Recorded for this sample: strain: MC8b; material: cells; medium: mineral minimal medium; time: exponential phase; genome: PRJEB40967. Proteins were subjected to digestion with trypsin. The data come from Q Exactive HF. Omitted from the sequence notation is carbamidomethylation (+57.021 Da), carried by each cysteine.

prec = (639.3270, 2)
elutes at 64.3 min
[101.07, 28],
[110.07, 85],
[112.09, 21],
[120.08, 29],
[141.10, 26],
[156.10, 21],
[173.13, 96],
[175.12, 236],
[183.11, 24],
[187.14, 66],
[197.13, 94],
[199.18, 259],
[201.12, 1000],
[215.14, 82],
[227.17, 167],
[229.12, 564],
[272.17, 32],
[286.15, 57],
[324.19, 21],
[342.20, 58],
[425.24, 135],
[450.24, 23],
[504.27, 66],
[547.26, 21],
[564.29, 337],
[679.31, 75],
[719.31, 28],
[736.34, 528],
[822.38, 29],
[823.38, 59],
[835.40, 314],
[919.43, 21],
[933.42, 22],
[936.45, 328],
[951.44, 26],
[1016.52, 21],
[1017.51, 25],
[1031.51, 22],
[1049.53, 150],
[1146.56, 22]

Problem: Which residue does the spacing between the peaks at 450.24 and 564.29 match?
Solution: The residue matching the gap of 114.05 is asparagine (N), residue mass 114.04.

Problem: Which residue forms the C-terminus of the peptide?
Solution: Arginine, written R.

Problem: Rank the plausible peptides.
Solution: DILTVGDNFQR (prob. 0.99)

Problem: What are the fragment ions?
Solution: a2 = 201.12, b2 = 229.12, y6 = 736.34, y4 = 564.29, y8 = 936.45, y7 = 835.40, int. IL-CO = 199.18, y1 = 175.12, int. IL = 227.17, y9 = 1049.53, b4-H2O = 425.24, int. LT-H2O = 197.13, int. LT = 215.14, y5 = 679.31, int. LT-CO = 187.14, b3 = 342.20, y2-NH3 = 286.15, F immonium = 120.08, y6-NH3 = 719.31, Q immonium = 101.07, y3 = 450.24, R-NH3 immonium = 112.09, b3-H2O = 324.19, y8-NH3 = 919.43, y4-NH3 = 547.26

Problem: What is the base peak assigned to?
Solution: m/z 201.12 is a2: the first 2 residues (DI), charge 1+, minus CO.

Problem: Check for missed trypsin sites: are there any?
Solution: There are none.

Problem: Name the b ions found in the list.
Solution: b2 and b3.

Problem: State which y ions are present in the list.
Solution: y1, y3, y4, y5, y6, y7, y8 and y9.